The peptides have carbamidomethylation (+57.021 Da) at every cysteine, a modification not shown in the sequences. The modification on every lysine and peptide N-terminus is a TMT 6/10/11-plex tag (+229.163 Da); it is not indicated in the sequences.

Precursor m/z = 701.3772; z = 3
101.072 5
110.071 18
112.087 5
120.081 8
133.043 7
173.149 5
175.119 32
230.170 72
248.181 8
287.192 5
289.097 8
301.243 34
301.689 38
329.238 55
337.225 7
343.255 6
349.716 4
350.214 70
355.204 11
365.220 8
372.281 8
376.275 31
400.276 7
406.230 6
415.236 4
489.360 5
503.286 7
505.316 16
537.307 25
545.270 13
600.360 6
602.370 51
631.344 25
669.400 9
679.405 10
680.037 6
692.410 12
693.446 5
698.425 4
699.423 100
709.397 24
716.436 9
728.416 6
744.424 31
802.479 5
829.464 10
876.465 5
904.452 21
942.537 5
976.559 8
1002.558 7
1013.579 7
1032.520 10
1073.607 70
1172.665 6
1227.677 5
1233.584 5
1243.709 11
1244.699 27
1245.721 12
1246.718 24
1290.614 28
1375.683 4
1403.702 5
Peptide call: LCQLCQGSGGIPPEK
ID confidence: 0.99
Calculated monoisotopic mass: 2101.1066 Da | Explained intensity: 51% | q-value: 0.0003 | Neutral mass: 2101.110 Da | Stretches of unproven order: S8-G9
Peaks accounted for:
101.072 immonium Q
133.043 immonium C(cam)
230.170 tag ion
289.097 internal-CQ
301.689 y3^2
343.255 b1
350.214 y4^2
365.220 internal-GIPP
376.275 y1
503.286 b2
505.316 y2
602.370 y3
631.344 b3
699.423 y4
716.436 a4
744.424 b4
876.465 a5
904.452 b5
1013.579 y8
1032.520 b6
1233.584 b9
1290.614 b10
1403.702 b11

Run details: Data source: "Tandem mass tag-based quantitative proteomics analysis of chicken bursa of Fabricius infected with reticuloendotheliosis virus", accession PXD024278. The sample was obtained from Gallus gallus. Conditions of this sample: strain: specific-pathogen-free chicken; material: bursa of Fabricius; fraction: 8. Peptides were generated by digestion with trypsin. The measurements used Q Exactive Plus as the mass spectrometer and HCD for fragmentation.